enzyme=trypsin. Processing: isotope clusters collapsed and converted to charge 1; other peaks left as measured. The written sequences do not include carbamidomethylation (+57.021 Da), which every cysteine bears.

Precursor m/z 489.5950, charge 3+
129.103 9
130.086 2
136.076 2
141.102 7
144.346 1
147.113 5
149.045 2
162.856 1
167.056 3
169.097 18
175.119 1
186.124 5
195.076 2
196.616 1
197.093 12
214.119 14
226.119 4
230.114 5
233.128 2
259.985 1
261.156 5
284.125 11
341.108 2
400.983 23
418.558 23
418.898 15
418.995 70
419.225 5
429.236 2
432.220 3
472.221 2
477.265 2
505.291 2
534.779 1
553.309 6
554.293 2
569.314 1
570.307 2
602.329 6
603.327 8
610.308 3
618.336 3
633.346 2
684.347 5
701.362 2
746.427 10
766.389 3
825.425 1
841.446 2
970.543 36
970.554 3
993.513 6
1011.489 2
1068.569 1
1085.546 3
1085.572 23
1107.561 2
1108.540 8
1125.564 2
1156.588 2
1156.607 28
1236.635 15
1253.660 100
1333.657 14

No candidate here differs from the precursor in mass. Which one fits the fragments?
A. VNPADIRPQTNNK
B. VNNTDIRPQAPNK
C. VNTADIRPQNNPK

Option A, VNPADIRPQTNNK. Per candidate, the matched b and y ions number 9 for A, 6 for B and 4 for C.

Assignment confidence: near certain, 99%
Matched peaks: y1-H2O at 129.103 | y1-NH3 at 130.086 | internal-PA-CO at 141.102 | y1 at 147.113 | internal-PA at 169.097 | a2 at 186.124 | b2-NH3 at 197.093 | b2 at 214.119 | internal-PQ at 226.119 | y4-NH3^2 at 230.114 | y2 at 261.156 | internal-PAD at 284.125 | y11^3 at 418.558 | y7^2 at 429.236 | y8-NH3^2 at 477.265 | y9-NH3^2 at 534.779 | internal-PADIR at 553.309 | y6 at 701.362 | y8 at 970.543 | y9 at 1085.572 | y10 at 1156.607 | y11-NH3 at 1236.635 | y11 at 1253.660